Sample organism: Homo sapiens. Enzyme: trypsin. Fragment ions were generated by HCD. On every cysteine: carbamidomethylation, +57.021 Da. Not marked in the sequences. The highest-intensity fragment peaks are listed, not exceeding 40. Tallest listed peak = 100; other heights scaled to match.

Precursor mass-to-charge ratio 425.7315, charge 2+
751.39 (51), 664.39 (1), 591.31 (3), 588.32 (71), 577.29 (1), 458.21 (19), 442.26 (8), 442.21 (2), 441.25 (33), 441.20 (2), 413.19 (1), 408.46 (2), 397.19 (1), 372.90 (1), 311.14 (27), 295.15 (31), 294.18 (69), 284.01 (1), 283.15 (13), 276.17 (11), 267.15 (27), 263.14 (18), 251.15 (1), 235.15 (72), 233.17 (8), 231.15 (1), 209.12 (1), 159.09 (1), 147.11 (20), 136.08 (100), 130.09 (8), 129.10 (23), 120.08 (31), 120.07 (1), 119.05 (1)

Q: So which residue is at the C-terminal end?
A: Lysine (K)

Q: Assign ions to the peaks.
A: 147.11 -> y1; 294.18 -> y2; 441.25 -> y3; 588.32 -> y4; 751.39 -> y5; 263.14 -> b2; 129.10 -> y1-18; 130.09 -> y1-17; 276.17 -> y2-18; 235.15 -> a2; 267.15 -> internal FF-28; 283.15 -> internal YF-28; 295.15 -> internal FF; 311.14 -> internal YF; 458.21 -> internal YFF; 120.08 -> Imm-F; 136.08 -> Imm-Y

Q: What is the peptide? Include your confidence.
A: VYFFFK (prob. 0.99)

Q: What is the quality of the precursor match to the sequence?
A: The calculated m/z equals 425.7285; accordingly, the error equals +7.0 ppm.

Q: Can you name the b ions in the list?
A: b2.